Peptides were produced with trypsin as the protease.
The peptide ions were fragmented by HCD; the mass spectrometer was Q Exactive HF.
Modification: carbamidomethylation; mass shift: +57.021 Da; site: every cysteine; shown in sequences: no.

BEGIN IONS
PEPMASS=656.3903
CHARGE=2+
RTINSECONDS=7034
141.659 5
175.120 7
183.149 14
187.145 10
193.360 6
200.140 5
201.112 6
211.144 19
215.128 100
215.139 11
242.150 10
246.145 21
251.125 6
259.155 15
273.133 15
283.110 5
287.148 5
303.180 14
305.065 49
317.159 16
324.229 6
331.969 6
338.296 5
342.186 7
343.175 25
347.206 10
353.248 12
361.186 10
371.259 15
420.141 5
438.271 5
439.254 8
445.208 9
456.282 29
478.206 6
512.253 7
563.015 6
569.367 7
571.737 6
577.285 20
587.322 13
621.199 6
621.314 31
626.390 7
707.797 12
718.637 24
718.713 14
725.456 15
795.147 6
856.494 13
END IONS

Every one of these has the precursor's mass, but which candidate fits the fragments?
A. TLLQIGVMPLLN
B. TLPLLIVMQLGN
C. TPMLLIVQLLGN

A, that is, TLLQIGVMPLLN.

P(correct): 99%
Identified fragments:
- 187.145: a2+
- 215.139: b2+
- 246.145: y2+
- 324.229: int PLL
- 342.186: int MPL
- 438.271: b4-H2O+
- 439.254: b4-NH3+
- 456.282: b4+
- 569.367: b5+
- 587.322: y5+
- 626.390: b6+
- 725.456: b7+
- 856.494: b8+